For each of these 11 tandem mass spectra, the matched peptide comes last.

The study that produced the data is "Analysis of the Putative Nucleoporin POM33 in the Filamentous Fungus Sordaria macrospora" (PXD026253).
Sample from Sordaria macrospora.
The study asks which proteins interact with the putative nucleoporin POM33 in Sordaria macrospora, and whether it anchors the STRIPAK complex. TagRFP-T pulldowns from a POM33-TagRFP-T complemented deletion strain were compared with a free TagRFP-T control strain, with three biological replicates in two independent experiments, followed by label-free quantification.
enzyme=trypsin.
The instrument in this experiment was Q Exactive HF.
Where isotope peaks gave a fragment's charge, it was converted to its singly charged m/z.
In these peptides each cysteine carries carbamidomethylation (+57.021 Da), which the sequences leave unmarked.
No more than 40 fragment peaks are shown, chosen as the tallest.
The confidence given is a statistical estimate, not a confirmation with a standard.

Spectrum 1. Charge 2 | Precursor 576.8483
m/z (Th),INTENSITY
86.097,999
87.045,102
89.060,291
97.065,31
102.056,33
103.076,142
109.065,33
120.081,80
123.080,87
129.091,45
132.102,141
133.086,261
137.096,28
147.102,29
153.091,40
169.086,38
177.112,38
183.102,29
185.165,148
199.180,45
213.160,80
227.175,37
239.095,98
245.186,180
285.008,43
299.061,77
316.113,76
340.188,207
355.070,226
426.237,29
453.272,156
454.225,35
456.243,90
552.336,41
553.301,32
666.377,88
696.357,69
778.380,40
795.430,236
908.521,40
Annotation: {"y1 +L": 132.102, "y2 +L": 245.186, "b2 +VI": 213.160, "b4 +EN": 456.243, "b5 +P": 553.301, "b6 +L": 666.377, "b7 +E": 795.430, "b8 +L": 908.521, "y2-H2O": 227.175, "a2": 185.165, "internal PLE": 340.188, "internal PLEL": 453.272, "imm. L/I": 86.097, "imm. E": 102.056}
Call: VIENPLELLL
Certainty: near certain
Molecular formula: C54H93N11O16 | Source protein: Acetyltransferase component of pyruvate dehydrogenase complex (SMACR_09047, A0A8S8ZK53) | Residues the ladder does not order: V1-I2, E3-N4

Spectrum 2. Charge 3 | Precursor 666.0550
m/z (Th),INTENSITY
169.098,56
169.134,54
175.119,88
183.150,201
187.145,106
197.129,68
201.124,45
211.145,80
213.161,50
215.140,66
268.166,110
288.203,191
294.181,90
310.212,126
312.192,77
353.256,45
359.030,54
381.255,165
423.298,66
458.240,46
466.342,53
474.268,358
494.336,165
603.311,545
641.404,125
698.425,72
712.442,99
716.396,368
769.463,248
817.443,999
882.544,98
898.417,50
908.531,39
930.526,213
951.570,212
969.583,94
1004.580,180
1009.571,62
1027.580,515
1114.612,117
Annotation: {"y1 +R": 175.119, "y2 +L": 288.203, "y4 +GE": 474.268, "y5 +E": 603.311, "y6 +I": 716.396, "y7 +T": 817.443, "y8 +I": 930.526, "y9 +P": 1027.580, "y10 +S": 1114.612, "b2 +AP": 169.098, "b3 +V": 268.166, "b4 +L": 381.255, "b5 +I": 494.336, "b6 +F": 641.404, "b7 +A": 712.442, "b8 +G": 769.463, "b9 +I": 882.544, "b10 +S": 969.583, "y9-H2O": 1009.571, "b10-H2O": 951.570, "a4": 353.256, "a5": 466.342, "internal PV-CO": 169.134, "internal PI-CO": 183.150, "internal IT-CO": 187.145, "internal PV": 197.129, "internal IS": 201.124, "internal PI": 211.145, "internal VL": 213.161, "internal IT": 215.140, "internal PIT-H2O": 294.181, "internal PVL": 310.212, "internal PIT": 312.192, "internal PVLI": 423.298}
Call: APVLIFAGISPITIEGELR
Certainty: near certain
Molecular formula: C93H154N22O26 | Source protein: Pyruvate decarboxylase (SMACR_04539, A0A8S8ZR47) | Residues the ladder does not order: A1-P2, G16-E17

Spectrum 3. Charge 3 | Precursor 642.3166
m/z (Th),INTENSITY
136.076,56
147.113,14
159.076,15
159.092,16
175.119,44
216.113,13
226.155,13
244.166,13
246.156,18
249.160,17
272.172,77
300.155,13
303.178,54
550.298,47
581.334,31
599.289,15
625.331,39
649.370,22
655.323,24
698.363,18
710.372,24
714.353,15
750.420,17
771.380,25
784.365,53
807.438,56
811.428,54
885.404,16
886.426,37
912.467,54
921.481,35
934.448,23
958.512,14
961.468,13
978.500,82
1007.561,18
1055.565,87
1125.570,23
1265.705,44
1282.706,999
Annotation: {"y1 +K": 147.113, "y5": 581.334, "y6 +E": 710.372, "y7 +T": 811.428, "y8 +T": 912.467, "b2 +KP": 226.155, "b5 +QDW": 655.323, "b6 +E": 784.365, "b7 +T": 885.404, "b10-H2O++": 599.289, "imm. W": 159.092}
Call: KPQDWETQTTESFSIK
Certainty: very likely
Molecular formula: C85H129N21O30 | Source protein: Minor extracellular protease vpr (SMACR_06677, A0A8S8ZWB8) | Residues the ladder does not order: K1-P2, Q3-W5, S12-I15

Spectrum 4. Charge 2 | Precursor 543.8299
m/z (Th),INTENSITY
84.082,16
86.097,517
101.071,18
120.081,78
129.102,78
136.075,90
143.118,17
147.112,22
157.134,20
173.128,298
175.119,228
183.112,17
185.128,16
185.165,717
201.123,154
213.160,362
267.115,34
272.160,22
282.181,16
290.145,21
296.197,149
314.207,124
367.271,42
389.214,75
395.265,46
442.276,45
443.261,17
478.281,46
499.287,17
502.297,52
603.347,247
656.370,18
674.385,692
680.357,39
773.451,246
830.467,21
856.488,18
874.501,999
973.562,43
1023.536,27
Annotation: {"y1 +R": 175.119, "y2 +D": 290.145, "y3 +V": 389.214, "y4 +L": 502.297, "y5 +T": 603.347, "y6 +A": 674.385, "y7 +V": 773.451, "y8 +T": 874.501, "y9 +V": 973.562, "b2 +LV": 213.160, "b3 +T": 314.207, "y6-H2O": 656.370, "y8-H2O": 856.488, "y9-H2O++": 478.281, "b3-H2O": 296.197, "b4-H2O": 395.265, "a2": 185.165, "internal VT-CO": 173.128, "internal VT-H2O": 183.112, "internal VT": 201.123, "internal TVA": 272.160, "imm. L/I": 86.097}
Call: LVTVATLVDR
Certainty: near certain
Molecular formula: C48H87N13O15 | Source protein: 40S ribosomal protein S25 (SMACR_08177, A0A8S8ZLJ5) | Residues the ladder does not order: none

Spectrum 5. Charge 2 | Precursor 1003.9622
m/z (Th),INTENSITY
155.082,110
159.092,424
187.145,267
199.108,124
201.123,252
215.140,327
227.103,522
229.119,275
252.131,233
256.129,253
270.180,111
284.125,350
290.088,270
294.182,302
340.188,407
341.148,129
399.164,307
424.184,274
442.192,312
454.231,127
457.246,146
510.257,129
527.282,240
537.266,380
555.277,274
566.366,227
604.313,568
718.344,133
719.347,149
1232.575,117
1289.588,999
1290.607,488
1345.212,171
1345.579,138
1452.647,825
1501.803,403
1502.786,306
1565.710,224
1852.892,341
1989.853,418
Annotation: {"y2 +FK": 294.182, "y3 +Y": 457.246, "y4 +F": 604.313, "y5 +D": 719.347, "y9": 1232.575, "y10 +G": 1289.588, "y11 +Y": 1452.647, "y12 +L": 1565.710, "b5": 442.192, "b6 +L": 555.277, "b7 +Y": 718.344, "b5-H2O": 424.184, "b6-H2O": 537.266, "a6": 527.282, "internal GP": 155.082, "internal PE-CO": 199.108, "internal PE": 227.103, "internal GPE": 284.125, "internal PEL": 340.188, "internal GGPE": 341.148, "imm. W": 159.092}
Call: TGGPELYGTEPWDFYFK
Certainty: near certain
Molecular formula: C97H127N19O28 | Source protein: Mannosyltransferase (SMACR_01154, A0A8S8ZM24) | Residues the ladder does not order: T1-E5, T9-W12, F16-K17

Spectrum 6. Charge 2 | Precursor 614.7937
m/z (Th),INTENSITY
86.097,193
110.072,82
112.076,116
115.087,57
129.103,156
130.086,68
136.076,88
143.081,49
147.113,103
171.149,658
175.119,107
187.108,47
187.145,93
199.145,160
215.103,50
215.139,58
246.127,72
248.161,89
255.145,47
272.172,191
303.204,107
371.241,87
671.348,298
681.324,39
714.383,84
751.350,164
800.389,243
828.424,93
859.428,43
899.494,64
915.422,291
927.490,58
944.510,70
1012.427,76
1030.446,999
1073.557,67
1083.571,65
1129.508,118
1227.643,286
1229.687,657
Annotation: {"y1 +R": 175.119, "y2 +P": 272.172, "y3 +V": 371.241, "y6 +GNE": 671.348, "y7 +E": 800.389, "y8 +D": 915.422, "y9 +D": 1030.446, "y10 +V": 1129.508, "b2 +VV": 199.145, "y2-NH3": 255.145, "y9-H2O": 1012.427, "a2": 171.149, "internal VD-CO": 187.108, "internal VD": 215.103}
Call: VVDDEGNEVPR
Certainty: near certain
Molecular formula: C50H81N15O21 | Source protein: Uncharacterized protein (SMACR_06580, A0A8S8ZPQ5) | Residues the ladder does not order: G6-E8

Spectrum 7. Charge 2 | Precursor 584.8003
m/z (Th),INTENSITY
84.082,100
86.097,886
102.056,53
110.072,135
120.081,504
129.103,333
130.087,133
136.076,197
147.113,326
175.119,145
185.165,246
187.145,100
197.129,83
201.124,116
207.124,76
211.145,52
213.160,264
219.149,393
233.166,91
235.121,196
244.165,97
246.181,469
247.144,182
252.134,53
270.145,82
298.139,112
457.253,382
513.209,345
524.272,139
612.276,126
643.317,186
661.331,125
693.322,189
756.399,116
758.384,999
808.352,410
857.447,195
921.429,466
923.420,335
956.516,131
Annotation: {"y1 +K": 147.113, "y2 +V": 246.181, "y4 +YD": 524.272, "y5 +H": 661.331, "y6 +P": 758.384, "b3 +(-17.03)-QSV": 298.139, "b8": 923.420, "y1-H2O": 129.103, "y1-NH3": 130.087, "y5-H2O": 643.317, "a3": 270.145, "internal VL-CO": 185.165, "internal PH-CO": 207.124, "internal LP": 211.145, "internal VL": 213.160, "internal PH": 235.121, "internal PHYD": 513.209, "internal PHYDV": 612.276, "imm. K-NH3": 84.082, "imm. L/I": 86.097, "imm. H": 110.072, "imm. Y": 136.076}
Call: (-17.03)-QSVLPHYDVK
Certainty: very likely
Molecular formula: C54H81N13O16 | Source protein: Calcium-transporting ATPase (SMACR_03383, A0A8S8ZPZ8) | Residues the ladder does not order: Q1-V3, Y7-D8

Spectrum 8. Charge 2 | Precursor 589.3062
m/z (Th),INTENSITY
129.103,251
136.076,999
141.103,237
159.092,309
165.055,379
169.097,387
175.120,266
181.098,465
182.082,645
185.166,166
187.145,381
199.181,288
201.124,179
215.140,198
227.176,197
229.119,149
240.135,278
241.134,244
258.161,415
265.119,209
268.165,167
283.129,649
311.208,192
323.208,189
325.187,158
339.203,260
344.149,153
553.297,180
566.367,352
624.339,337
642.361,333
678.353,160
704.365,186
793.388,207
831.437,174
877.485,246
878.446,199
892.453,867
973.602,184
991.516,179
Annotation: {"y1 +R": 175.120, "y5": 678.353, "y6 +D": 793.388, "y7 +V": 892.453, "y8 +V": 991.516, "a2": 258.161, "imm. W": 159.092}
Call: WVVDEIFNR
Certainty: near certain
Molecular formula: C55H80N14O15 | Source protein: S-adenosylmethionine-dependent methyltransferase-like protein (SMACR_01917, A0A8S8ZDW9) | Residues the ladder does not order: E5-N8

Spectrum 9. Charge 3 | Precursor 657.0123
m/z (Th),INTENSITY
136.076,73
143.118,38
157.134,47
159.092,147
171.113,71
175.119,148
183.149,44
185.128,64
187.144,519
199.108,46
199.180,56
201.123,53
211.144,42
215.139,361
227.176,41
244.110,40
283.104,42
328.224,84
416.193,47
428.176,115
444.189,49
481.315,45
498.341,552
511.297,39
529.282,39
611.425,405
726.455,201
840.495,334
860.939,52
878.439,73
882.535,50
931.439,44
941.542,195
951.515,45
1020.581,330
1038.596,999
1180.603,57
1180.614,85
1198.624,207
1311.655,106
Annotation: {"y1 +R": 175.119, "y4 +PLI": 498.341, "y5 +L": 611.425, "y6 +D": 726.455, "y7 +N": 840.495, "y8 +T": 941.542, "y9 +P": 1038.596, "y10 +C": 1198.624, "b2 +TL": 215.139, "b3 +I": 328.224, "b8": 931.439, "y4-NH3": 481.315, "y9-H2O": 1020.581, "y10-H2O": 1180.614, "a2": 187.144, "internal IA-CO": 157.134, "internal PT-CO": 171.113, "internal LP-CO": 183.149, "internal IA": 185.128, "internal PT": 199.108, "internal LI-CO": 199.180, "internal LP": 211.144, "internal LI": 227.176, "internal GW": 244.110, "internal PTND": 428.176, "internal AEGW": 444.189, "imm. W": 159.092}
Call: TLIAEGWCPTNDLPLIR
Certainty: near certain
Molecular formula: C88H141N23O26S | Source protein: V-type proton ATPase subunit a (SMACR_08441, A0A8S8ZFZ8) | Residues the ladder does not order: T1-L2, A4-W7, P14-I16

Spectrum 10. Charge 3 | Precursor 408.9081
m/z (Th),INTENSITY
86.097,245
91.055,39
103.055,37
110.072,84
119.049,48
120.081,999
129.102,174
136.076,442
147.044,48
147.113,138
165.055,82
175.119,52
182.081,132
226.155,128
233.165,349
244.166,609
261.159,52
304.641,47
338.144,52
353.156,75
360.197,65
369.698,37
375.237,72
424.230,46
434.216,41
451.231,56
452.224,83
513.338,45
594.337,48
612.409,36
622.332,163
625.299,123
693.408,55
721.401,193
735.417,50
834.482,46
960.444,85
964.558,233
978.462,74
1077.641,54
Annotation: {"y1 +K": 147.113, "y2 +P": 244.166, "y5 +GLV": 513.338, "y6 +V": 612.409, "y7++ +H": 375.237, "y10 +GGT": 964.558, "y11 +L": 1077.641, "b2 +FL": 261.159, "y1-H2O": 129.102, "y2-H2O": 226.155, "a2": 233.165, "internal GGTH": 353.156, "imm. L/I": 86.097, "imm. H": 110.072, "imm. F": 120.081}
Call: FLGGTHVGLVPK
Certainty: near certain
Molecular formula: C58H93N15O14 | Source protein: Acyltransferase MbtK/IucB-like conserved domain-containing protein (SMACR_07440, A0A8S8ZIL9) | Residues the ladder does not order: G3-T5, G8-V10

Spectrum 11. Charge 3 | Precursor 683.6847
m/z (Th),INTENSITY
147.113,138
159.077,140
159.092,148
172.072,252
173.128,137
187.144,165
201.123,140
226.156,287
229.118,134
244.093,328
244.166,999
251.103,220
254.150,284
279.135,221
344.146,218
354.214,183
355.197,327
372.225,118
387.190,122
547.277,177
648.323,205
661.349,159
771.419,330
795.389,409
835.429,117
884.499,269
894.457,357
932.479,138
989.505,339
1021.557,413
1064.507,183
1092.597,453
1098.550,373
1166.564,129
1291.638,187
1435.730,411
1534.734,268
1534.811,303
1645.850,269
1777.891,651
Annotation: {"y1 +K": 147.113, "y2 +P": 244.166, "y3 +Q": 372.225, "y6 +NWV": 771.419, "y7 +I": 884.499, "y8 +H": 1021.557, "y9 +A": 1092.597, "y12 +DEV": 1435.730, "y13 +V": 1534.811, "y15 +DQ": 1777.891, "b2 +GT": 159.077, "b4 +ID": 387.190, "y2-H2O": 226.156, "y3-H2O": 354.214, "y3-NH3": 355.197, "y14-NH3": 1645.850, "b3-H2O": 254.150, "internal ID-CO": 201.123, "internal ID": 229.118, "internal DQ": 244.093, "internal VDE": 344.146, "imm. W": 159.092}
Call: GTIDQVDEVAHINWVQPK
Certainty: near certain
Molecular formula: C91H141N25O29 | Source protein: PCI domain-containing protein (SMACR_03510, A0A8S8ZHX5) | Residues the ladder does not order: G1-T2, D7-V9, N13-V15